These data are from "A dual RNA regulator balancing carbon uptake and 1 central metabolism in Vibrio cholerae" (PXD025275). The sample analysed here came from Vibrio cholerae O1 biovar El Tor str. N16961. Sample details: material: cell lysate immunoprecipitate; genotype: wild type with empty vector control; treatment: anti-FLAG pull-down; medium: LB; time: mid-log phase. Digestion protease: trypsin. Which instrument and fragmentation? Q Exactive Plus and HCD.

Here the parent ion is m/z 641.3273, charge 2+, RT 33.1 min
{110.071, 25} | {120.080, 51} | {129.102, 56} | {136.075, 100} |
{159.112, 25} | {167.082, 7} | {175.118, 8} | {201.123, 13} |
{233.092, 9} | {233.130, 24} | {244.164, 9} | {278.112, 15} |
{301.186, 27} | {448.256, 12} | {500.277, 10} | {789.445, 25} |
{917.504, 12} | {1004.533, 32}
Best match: YNSQDILFGPK
Certainty: 0.99
PTMs: none
Calculated monoisotopic mass: 1280.6401 Da
Bond coverage: 6 of 10
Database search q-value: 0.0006
Protein match: Acyl protein synthase/acyl-CoA reductase RfbN (VC_0251, Q9KV99)
Species: Vibrio cholerae
Interpreted peaks: 244.164 = y2, 301.186 = y3, 448.256 = y4, 789.445 = y7, 917.504 = y8, 1004.533 = y9, 278.112 = b2, 129.102 = y1-H2O, 120.080 = Imm-F, 136.075 = Imm-Y